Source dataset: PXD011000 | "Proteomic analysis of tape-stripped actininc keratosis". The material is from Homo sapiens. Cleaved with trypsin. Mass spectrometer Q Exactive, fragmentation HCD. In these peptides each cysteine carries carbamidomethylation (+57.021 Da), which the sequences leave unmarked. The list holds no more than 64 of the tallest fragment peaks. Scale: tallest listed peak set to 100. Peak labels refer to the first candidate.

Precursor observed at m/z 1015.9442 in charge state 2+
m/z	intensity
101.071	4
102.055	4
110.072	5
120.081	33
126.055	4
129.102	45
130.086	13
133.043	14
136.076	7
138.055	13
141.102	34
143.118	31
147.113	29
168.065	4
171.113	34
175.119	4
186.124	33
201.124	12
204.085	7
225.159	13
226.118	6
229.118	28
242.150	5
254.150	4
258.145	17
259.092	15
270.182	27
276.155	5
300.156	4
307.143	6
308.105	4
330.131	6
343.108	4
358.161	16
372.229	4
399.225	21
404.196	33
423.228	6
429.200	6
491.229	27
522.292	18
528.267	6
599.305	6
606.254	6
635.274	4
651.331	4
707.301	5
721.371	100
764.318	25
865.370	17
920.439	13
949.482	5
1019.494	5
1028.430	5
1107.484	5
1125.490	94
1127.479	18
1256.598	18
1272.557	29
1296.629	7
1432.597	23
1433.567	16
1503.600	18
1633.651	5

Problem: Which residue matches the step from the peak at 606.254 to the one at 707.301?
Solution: Taking the difference yields 101.047, in agreement with threonine (T), residue mass 101.048.

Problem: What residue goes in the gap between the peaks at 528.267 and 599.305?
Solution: The step is 71.038; alanine (A) has residue mass 71.037 and matches it.

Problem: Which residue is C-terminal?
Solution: K (lysine).

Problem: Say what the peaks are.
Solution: 102.055 -> imm E | 120.081 -> imm F | 129.102 -> y1-H2O | 130.086 -> y1-NH3 | 133.043 -> imm C(cam) | 136.076 -> imm Y | 143.118 -> a2 | 147.113 -> y1 | 171.113 -> b2 | 201.124 -> internal-VE-CO | 229.118 -> internal-VE | 259.092 -> internal-EE | 270.182 -> b3 | 307.143 -> y2 | 308.105 -> internal-CF | 330.131 -> internal-EEA | 358.161 -> internal-VEE | 399.225 -> b4 | 404.196 -> y3 | 429.200 -> internal-VEEA | 491.229 -> y4 | 528.267 -> b5 | 599.305 -> b6 | 606.254 -> y5 | 707.301 -> y6 | 764.318 -> y7 | 865.370 -> y8 | 1028.430 -> y9 | 1107.484 -> y10-H2O | 1125.490 -> y10 | 1272.557 -> y11 | 1432.597 -> y12

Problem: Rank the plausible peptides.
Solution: GLVEEACFPYTGTDSPCK 0.99

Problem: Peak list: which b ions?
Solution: b2, b3, b4, b5 and b6.

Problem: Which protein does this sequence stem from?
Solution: Dipeptidyl peptidase 1 (CTSC, P53634), residues 315 to 332.

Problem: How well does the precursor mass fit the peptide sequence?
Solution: Computed m/z 1015.9453, giving -1.1 ppm error.